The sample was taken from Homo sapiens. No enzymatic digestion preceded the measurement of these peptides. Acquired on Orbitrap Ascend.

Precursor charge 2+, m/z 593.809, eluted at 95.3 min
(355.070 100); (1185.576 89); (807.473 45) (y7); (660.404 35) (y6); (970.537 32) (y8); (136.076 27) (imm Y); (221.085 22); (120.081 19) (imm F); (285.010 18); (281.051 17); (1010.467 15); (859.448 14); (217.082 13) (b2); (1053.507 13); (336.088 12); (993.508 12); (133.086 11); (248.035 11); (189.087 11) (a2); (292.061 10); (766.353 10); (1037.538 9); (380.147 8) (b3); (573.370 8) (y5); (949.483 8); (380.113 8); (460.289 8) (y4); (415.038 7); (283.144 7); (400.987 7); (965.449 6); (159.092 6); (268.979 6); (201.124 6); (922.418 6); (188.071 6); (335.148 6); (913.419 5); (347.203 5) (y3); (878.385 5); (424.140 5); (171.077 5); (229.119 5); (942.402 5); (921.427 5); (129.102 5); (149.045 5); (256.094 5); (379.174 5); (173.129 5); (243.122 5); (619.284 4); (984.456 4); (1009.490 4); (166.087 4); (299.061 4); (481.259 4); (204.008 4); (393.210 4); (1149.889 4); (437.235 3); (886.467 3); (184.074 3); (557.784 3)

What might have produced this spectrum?
SEYFSLLTRA
Estimated probability: 99%

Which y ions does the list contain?
y3, y4, y5, y6, y7 and y8.